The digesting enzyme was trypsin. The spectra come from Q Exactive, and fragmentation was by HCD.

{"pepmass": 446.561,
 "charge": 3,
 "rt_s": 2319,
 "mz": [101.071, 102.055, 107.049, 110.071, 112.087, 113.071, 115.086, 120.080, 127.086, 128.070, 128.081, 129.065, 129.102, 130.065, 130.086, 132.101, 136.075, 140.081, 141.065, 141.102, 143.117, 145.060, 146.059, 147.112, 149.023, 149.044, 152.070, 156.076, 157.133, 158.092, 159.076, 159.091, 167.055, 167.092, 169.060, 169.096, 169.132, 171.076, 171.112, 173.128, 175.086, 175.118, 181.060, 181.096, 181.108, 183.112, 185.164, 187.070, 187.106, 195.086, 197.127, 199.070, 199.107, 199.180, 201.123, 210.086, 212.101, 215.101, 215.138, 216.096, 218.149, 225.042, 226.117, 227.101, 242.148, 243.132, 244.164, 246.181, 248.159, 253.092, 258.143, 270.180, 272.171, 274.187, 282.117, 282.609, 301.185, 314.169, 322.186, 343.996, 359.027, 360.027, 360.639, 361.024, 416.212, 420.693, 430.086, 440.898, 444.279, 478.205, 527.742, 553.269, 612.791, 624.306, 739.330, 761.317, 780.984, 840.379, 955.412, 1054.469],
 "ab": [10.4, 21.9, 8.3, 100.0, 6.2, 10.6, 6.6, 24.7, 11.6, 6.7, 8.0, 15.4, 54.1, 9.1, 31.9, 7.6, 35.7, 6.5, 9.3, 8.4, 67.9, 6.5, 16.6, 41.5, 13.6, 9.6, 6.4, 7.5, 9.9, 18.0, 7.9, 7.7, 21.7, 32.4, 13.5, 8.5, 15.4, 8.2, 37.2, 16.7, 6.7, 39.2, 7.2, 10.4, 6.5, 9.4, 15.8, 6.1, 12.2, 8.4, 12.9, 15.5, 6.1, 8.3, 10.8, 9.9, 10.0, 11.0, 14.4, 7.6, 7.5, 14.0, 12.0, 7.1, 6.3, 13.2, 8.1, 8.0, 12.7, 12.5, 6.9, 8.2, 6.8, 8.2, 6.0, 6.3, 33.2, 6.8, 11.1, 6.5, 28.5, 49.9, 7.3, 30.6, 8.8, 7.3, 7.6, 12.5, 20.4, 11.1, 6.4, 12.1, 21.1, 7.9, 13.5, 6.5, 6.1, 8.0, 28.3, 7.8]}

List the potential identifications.
1. IGLVDTDAHDGPK [near certain]

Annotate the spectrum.
147.112 = y1, 244.164 = y2, 301.185 = y3, 416.212 = y4, 553.269 = y5, 624.306 = y6, 739.330 = y7, 840.379 = y8, 420.693 = y8^2+, 955.412 = y9, 478.205 = y9^2+, 1054.469 = y10, 527.742 = y10^2+, 612.791 = y12^2+, 171.112 = b2, 129.102 = y1-H2O, 130.086 = y1-NH3, 143.117 = a2, 270.180 = internal GLV, 110.071 = H immonium

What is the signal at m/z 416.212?
Identity of m/z 416.212: y4 - the last 4 residues (DGPK), charge 1+.

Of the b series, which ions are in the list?
b2.